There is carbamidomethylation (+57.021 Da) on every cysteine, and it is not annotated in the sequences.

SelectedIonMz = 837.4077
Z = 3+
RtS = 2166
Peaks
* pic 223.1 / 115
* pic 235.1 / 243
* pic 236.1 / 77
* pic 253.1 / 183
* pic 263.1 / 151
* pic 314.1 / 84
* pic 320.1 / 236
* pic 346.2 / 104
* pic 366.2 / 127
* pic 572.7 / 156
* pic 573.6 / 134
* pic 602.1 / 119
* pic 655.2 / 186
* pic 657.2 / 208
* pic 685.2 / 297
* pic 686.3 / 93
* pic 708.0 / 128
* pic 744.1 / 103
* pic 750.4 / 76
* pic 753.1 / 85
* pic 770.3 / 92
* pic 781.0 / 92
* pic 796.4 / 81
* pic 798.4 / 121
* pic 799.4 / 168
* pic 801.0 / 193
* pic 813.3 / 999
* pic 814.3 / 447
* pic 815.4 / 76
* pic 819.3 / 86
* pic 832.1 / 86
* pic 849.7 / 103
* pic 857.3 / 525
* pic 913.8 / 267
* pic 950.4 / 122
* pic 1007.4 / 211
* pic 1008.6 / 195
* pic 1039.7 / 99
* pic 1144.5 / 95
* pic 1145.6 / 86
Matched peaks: 346.2: y4, 602.1: y7, 813.3: y9, 950.4: y10, 1007.4: y11, 1144.5: y12, 572.7: y12²⁺, 708.0: y16²⁺, 857.3: y19²⁺, 913.8: y20²⁺, 655.2: y21³⁺, 1039.7: y22²⁺, 263.1: b2, 320.1: b3, 685.2: b6, 798.4: b7, 781.0: b16²⁺, 849.7: b17²⁺, 235.1: a2, 657.2: a6, 686.3: b6 M+1, 814.3: y9 M+1, 1145.6: y12 M+1
Putative peptide: DFGIDHIINAGGGVHGHPNGAQGGGR [90%]
Modified residues: none
Formula: C106H160N38O34
Calculated monoisotopic mass: 2509.1959 Da
Precursor mass error: +2.1 ppm
Bond coverage: 13 of 25
Protein's organism: Bacillus subtilis
Measured neutral mass: 2509.201 Da

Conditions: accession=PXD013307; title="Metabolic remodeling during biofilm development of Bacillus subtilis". Derived from Bacillus subtilis subsp. subtilis NCIB 3610 = ATCC 6051 = DSM 10. The sample: strain: NCIB 3610; material: pellicle biofilm cells; time: 32 h. Digestion was done with trypsin. MS/MS fragmentation: HCD. Fragment m/z values are accurate only to about 0.5.